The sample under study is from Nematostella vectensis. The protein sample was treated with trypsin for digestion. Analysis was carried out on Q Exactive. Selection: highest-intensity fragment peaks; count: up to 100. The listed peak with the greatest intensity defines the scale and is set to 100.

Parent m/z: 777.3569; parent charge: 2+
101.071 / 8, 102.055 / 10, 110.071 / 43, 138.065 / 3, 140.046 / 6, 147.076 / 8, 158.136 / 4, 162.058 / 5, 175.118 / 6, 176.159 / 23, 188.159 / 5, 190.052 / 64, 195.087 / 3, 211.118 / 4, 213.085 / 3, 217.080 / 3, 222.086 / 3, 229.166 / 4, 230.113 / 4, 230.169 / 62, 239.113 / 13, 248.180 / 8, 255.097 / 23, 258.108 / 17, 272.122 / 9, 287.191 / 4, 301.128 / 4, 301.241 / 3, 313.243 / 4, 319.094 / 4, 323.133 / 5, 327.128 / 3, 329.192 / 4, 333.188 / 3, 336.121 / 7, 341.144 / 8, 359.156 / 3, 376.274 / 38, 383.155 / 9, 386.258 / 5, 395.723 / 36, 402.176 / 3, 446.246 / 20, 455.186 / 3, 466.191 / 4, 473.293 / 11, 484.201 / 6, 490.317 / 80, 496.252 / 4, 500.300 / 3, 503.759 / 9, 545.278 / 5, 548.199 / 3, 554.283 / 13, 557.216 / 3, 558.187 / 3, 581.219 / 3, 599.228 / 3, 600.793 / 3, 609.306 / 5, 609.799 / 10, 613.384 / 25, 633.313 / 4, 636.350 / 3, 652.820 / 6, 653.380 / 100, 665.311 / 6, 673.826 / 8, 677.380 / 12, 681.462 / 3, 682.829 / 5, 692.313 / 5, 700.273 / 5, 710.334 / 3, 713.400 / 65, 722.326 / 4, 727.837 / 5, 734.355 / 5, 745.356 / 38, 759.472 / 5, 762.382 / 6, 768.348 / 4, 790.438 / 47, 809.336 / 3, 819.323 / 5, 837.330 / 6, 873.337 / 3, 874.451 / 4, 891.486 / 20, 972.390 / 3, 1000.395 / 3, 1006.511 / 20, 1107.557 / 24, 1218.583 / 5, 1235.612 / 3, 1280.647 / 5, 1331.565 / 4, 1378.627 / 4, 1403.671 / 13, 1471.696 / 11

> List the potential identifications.
  (ac)-M(ox)EQTDTHYNK(tmt), secure, 99%

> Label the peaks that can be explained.
101.071: Q immonium, 102.055: E immonium, 110.071: H immonium, 162.058: a1, 190.052: b1, 211.118: int(TH-CO), 217.080: int(TD), 230.113: int(QT), 230.169: tag ion, 239.113: int(TH), 255.097: b2-CH4SO, 258.108: int(EQ), 301.128: int(HY), 319.094: b2, 341.144: int(EQT-H2O), 359.156: int(EQT), 376.274: y1, 383.155: b3-CH4SO, 402.176: int(THY), 446.246: y5++, 455.186: int(TDTH), 473.293: y2-NH3, 484.201: b4-CH4SO, 490.317: y2, 503.759: y6++, 545.278: y7-H2O++, 548.199: b4, 554.283: y7++, 599.228: b5-CH4SO, 609.306: y8-H2O++, 609.799: y8-NH3++, 636.350: y3-NH3, 653.380: y3, 673.826: y9-H2O++, 682.829: y9++, 700.273: b6-CH4SO, 745.356: parent-CH4SO++, 768.348: parent-H2O++, 790.438: y4, 837.330: b7-CH4SO, 874.451: y5-NH3, 891.486: y5, 1000.395: b8-CH4SO, 1006.511: y6, 1107.557: y7, 1218.583: y8-NH3, 1235.612: y8